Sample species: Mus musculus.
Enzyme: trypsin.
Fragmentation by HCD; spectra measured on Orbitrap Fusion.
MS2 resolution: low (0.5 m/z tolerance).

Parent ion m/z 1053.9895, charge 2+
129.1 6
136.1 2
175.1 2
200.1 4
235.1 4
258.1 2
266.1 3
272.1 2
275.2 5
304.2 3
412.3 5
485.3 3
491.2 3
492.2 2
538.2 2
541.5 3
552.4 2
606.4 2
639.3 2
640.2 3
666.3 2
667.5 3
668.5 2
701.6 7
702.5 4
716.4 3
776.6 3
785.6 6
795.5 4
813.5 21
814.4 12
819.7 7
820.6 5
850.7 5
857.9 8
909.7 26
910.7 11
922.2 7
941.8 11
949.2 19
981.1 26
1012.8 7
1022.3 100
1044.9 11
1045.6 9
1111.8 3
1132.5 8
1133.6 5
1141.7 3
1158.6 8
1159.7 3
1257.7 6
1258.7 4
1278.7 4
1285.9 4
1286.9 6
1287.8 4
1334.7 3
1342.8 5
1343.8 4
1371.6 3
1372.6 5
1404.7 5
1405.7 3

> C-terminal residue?
Lysine, written K.

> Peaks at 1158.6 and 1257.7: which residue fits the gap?
The interval measures 99.1 and matches valine (V), residue mass 99.1.

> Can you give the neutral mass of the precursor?
Neutral mass = 2 × (m/z − 1.00728) = 2105.964 Da.

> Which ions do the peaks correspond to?
275.2 y2 +KK; 412.3 y3 +H; 541.5 y4 +E; 1158.6 y9; 1257.7 y10 +V; 1404.7 y11 +F; 776.6 y12++ +F; 235.1 b2 +M[Oxidation]S; 485.3 b4 +SY; 129.1 y1-H2O; 304.2 b3-H2O; 538.2 b5-H2O; 1044.9 precursor-H2O++; 136.1 imm(Y); 1159.7 y9 isotope; 1258.7 y10 isotope; 1405.7 y11 isotope

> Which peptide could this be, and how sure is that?
1. M[Oxidation]SSYAFFVQTCREEHKK [0.99]

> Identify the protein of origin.
High mobility group protein B1 (Hmgb1, P63158), residues 13 to 29 (other genes whose proteins hold it: 1).

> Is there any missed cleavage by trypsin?
Number missed: 2, directly after R12 and K16.

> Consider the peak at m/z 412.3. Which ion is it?
mz=412.3; ion=y3; description=the last 3 residues (HKK), charge 1+